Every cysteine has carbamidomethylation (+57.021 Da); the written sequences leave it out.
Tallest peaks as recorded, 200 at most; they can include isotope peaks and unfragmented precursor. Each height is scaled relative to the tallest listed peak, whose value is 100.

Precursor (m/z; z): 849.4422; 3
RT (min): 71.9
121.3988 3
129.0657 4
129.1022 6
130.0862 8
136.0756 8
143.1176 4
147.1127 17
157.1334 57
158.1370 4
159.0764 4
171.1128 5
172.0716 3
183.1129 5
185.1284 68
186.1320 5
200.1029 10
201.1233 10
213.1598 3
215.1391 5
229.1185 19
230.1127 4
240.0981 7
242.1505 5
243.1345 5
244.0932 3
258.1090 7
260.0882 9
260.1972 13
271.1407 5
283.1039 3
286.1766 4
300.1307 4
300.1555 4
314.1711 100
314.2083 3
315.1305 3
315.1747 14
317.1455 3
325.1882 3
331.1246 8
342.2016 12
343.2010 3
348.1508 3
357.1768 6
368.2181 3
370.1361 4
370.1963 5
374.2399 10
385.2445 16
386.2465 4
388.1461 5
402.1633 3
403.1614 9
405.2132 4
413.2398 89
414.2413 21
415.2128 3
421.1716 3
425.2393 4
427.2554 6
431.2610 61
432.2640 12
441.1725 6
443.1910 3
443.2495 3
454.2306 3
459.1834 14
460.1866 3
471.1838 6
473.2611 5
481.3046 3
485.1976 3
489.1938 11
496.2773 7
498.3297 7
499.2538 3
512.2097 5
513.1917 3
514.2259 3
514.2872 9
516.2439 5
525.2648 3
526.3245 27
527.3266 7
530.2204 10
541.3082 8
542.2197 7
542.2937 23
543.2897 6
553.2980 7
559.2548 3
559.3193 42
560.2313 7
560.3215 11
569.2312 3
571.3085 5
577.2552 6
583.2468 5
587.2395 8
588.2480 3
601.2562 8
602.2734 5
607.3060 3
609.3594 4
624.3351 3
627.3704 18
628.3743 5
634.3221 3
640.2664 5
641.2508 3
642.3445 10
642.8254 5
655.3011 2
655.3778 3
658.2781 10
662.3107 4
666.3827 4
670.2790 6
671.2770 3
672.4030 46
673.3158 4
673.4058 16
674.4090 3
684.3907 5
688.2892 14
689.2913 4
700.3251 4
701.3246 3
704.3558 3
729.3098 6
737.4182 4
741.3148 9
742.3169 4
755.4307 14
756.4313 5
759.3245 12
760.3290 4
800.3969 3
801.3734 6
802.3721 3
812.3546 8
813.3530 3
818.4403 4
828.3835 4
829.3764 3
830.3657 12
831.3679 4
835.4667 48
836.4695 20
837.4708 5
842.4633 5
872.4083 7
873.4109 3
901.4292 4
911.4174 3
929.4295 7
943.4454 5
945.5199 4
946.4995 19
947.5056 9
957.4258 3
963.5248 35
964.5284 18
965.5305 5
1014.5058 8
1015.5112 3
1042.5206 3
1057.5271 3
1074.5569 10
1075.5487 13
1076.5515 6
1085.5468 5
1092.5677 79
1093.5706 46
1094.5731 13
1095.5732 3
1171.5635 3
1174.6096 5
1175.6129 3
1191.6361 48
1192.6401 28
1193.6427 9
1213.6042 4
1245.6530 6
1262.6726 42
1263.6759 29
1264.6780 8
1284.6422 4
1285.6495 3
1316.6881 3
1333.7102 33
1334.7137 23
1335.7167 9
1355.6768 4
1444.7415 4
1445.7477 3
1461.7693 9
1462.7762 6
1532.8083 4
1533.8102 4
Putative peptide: AIEVITGASGDAQAAVEQYLQGNLK (0.99)
Formula: C110H180N30O39
Monoisotopic mass: 2545.3024 Da
Mass error: +0.9 ppm
Matched intensity: 78%
Cleavages seen: 22 of 24
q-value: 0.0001
Organism: Dehalobacter restrictus
Observed mass: 2545.305 Da
Residues whose order the peaks leave open: A1-I2, G10-D11
Interpreted peaks: 129.0657: int. GA, 129.1022: y1-H2O, 130.0862: y1-NH3, 136.0756: imm Y, 143.1176: int. AV-CO, 147.1127: y1, 157.1334: a2, 158.1370: a2 iso1, 159.0764: int. TG, 171.1128: int. AV, 172.0716: int. GN, 185.1284: b2, 186.1320: b2 iso1, 200.1029: int. AQ, 201.1233: int. EV-CO, 213.1598: int. VI, 215.1391: int. IT, 229.1185: int. EV, 230.1127: int. TGA, 240.0981: int. EQ-H2O, 242.1505: int. LQ, 243.1345: int. IE, 244.0932: int. GDA, 258.1090: int. EQ, 260.0882: int. SGD, 260.1972: y2, 271.1407: int. AQA, 286.1766: a3, 300.1307: int. QGN, 300.1555: int. AVE, 314.1711: b3, 314.2083: int. VIT, 315.1305: int. DAQ, 315.1747: b3 iso1, 317.1455: int. TGAS, 331.1246: int. ASGD, 342.2016: int. IEV, 357.1768: int. VEQ, 374.2399: y3, 385.2445: a4, 386.2465: a4 iso1, 403.1614: int. EQY-H2O, 405.2132: int. QYL, 413.2398: b4, 414.2413: b4 iso1, 421.1716: int. EQY, 431.2610: y4, 432.2640: y4 iso1, 443.2495: int. EVIT, 498.3297: a5, 526.3245: b5, 527.3266: b5 iso1, 542.2937: y5-NH3, 559.3193: y5, 560.3215: y5 iso1, 609.3594: b6-H2O, 627.3704: b6, 628.3743: b6 iso1, 655.3778: y6-NH3, 666.3827: b7-H2O, 672.4030: y6, 673.4058: y6 iso1, 674.4090: y6 iso2, 684.3907: b7, 737.4182: b8-H2O, 755.4307: b8, 756.4313: b8 iso1, 818.4403: y7-NH3, 835.4667: y7, 836.4695: y7 iso1, 837.4708: y7 iso2, 842.4633: b9, 946.4995: y8-NH3, 947.5056: y8-NH3 iso1, 963.5248: y8, 964.5284: y8 iso1, 965.5305: y8 iso2, 1014.5058: b11, 1015.5112: b11 iso1, 1074.5569: y9-H2O, 1075.5487: y9-NH3, 1076.5515: y9-NH3 iso1, 1085.5468: b12, 1092.5677: y9, 1093.5706: y9 iso1, 1094.5731: y9 iso2, 1095.5732: y9 iso3, 1174.6096: y10-NH3, 1175.6129: y10-NH3 iso1, 1191.6361: y10, 1192.6401: y10 iso1, 1193.6427: y10 iso2, 1213.6042: b13, 1245.6530: y11-NH3, 1262.6726: y11, 1263.6759: y11 iso1, 1264.6780: y11 iso2, 1284.6422: b14, 1285.6495: b14 iso1, 1316.6881: y12-NH3, 1333.7102: y12, 1334.7137: y12 iso1, 1335.7167: y12 iso2, 1355.6768: b15, 1444.7415: y13-NH3, 1445.7477: y13-NH3 iso1, 1461.7693: y13, 1462.7762: y13 iso1, 1532.8083: y14, 1533.8102: y14 iso1

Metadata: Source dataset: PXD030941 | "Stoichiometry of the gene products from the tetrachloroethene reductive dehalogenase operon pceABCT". Species sampled: Dehalobacter restrictus. Peptides were generated by digestion with trypsin. How were the spectra acquired? On Orbitrap Exploris 480, using HCD.